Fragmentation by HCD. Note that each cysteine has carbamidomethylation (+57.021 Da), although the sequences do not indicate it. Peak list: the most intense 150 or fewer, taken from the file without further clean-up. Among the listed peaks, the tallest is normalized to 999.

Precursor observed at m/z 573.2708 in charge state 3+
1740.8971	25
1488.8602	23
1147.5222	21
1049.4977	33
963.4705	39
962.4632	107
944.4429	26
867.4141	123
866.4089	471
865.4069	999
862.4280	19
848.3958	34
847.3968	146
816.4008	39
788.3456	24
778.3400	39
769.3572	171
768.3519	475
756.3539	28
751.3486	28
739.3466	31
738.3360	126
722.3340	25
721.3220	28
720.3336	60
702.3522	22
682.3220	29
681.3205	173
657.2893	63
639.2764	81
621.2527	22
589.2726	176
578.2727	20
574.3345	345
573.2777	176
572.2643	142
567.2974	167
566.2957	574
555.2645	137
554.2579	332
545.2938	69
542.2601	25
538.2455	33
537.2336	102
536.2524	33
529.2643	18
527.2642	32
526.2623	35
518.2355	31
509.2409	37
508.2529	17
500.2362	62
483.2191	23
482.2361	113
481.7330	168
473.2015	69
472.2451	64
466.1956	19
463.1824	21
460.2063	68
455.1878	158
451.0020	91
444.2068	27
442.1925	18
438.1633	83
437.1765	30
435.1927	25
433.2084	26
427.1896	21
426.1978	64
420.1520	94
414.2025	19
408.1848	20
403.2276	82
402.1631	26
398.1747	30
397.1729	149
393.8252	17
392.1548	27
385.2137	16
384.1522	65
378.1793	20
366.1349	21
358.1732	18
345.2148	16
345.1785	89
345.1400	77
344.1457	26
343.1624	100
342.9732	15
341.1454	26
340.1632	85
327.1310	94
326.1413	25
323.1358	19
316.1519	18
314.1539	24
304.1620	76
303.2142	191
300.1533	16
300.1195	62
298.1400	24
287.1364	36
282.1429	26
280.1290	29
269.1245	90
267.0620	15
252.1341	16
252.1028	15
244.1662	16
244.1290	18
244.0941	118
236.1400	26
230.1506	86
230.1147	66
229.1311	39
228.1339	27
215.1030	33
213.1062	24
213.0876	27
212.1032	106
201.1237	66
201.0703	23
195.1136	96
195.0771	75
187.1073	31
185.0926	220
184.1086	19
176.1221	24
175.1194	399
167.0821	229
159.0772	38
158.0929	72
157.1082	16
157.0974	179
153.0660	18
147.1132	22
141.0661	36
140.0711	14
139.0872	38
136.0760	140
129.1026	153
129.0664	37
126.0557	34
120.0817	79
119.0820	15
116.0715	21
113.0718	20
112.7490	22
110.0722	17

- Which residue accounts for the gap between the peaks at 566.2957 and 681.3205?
  The gap comes to 115.0248. The residue that fits is aspartate (D), residue mass 115.0269.

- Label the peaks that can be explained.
  129.0664 is b(2) | 136.0760 is imm(Y) | 141.0661 is int GT-18 | 157.0974 is int PS-28 | 157.1082 is y(1)-18 | 158.0929 is y(1)-17 | 159.0772 is int GT | 167.0821 is int PS-18 | 175.1194 is y(1) | 176.1221 is y(1) isotope | 185.0926 is int PS | 187.1073 is int DV-28 | 195.1136 is int PP | 212.1032 is b(3)-18 | 213.1062 is b(3)-18 isotope | 215.1030 is int DV | 230.1147 is b(3) | 244.0941 is int QD | 282.1429 is int PSP | 287.1364 is y(2)-17 | 300.1195 is int PSD | 304.1620 is y(2) | 327.1310 is int TQD-18 | 340.1632 is b(4)-18 | 341.1454 is b(4)-17 | 343.1624 is int QDV | 345.1400 is int TQD | 358.1732 is b(4) | 397.1729 is int PPSD | 398.1747 is int PPSD isotope | 402.1631 is int GTQD | 403.2276 is y(3) | 433.2084 is y(7)^2 | 444.2068 is int TQDV | 455.1878 is b(5)-18 | 463.1824 is int PSDY | 473.2015 is b(5) | 481.7330 is y(8)^2 | 482.2361 is y(8)^2 isotope | 554.2579 is b(6)-18 | 555.2645 is b(6)-18 isotope | 566.2957 is y(4) | 567.2974 is y(4) isotope | 573.2777 is p^3 | 681.3205 is y(5) | 682.3220 is y(5) isotope | 738.3360 is b(8)-18 | 756.3539 is b(8) | 768.3519 is y(6) | 769.3572 is y(6) isotope | 847.3968 is y(7)-18 | 848.3958 is y(7)-18 isotope | 865.4069 is y(7) | 866.4089 is y(7) isotope | 867.4141 is y(7) 2nd isotope | 944.4429 is y(8)-18 | 962.4632 is y(8) | 963.4705 is y(8) isotope | 1049.4977 is y(9)

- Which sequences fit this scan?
  AGTQDVPSPPSDYVER [very high]

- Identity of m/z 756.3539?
  You are looking at b(8) at m/z 756.3539, which corresponds to the first 8 residues (AGTQDVPS), charge 1+.

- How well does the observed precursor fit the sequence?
  Theory gives m/z 573.2724; the error is then -2.9 ppm.

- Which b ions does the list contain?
  b2, b3, b4, b5 and b8.

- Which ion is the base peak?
  The peak at m/z 865.4069 is assigned to y(7), which represents the last 7 residues (PSDYVER), charge 1+.